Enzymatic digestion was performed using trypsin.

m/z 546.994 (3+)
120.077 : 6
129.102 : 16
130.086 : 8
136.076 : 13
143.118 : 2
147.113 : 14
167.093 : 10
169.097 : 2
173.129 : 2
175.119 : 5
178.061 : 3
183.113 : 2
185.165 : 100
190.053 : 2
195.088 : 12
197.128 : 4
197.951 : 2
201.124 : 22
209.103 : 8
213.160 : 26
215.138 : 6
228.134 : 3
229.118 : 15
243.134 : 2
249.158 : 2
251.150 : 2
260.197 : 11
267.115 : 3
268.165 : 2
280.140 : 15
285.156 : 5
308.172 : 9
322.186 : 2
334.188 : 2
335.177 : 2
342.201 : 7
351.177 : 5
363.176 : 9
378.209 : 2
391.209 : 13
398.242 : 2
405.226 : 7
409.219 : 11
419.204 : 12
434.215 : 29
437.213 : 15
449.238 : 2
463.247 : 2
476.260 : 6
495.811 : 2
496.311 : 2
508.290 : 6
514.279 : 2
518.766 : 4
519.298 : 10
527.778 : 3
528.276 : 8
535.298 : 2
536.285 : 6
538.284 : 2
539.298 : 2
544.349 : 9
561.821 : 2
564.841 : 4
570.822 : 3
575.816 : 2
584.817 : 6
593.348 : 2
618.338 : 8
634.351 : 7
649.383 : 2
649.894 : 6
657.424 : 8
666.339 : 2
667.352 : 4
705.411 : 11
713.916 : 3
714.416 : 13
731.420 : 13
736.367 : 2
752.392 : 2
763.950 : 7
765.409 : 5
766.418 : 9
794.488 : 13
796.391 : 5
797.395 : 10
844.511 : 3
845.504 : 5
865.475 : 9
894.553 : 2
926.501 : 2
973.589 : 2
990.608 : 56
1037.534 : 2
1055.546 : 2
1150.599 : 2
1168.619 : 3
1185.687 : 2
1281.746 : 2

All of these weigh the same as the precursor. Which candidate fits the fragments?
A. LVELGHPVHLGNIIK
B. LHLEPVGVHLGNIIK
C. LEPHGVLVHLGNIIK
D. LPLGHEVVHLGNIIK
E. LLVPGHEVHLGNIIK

A, which is LVELGHPVHLGNIIK. Matched ions (b and y): 12 for A, 7 for B, 7 for C, 6 for D and 6 for E.

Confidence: almost certain
Interpreted peaks:
a2	185.165
y9	990.608
b2	213.160
y1-H2O	129.102
internal ELGH	437.213
y1	147.113
internal GHPV	391.209
y7	794.488
y2	260.197
y13-NH3^2	705.411
y5	544.349
internal LGH	308.172
y1-NH3	130.086
y6	657.424
internal PVHLGN	618.338
internal LGHP	405.226
b3	342.201
internal LGN	285.156
b8	845.504
y13^2	713.916
y12^2	649.383
internal LGNI	398.242
y9^2	495.811
y9-NH3	973.589
internal HPV	334.188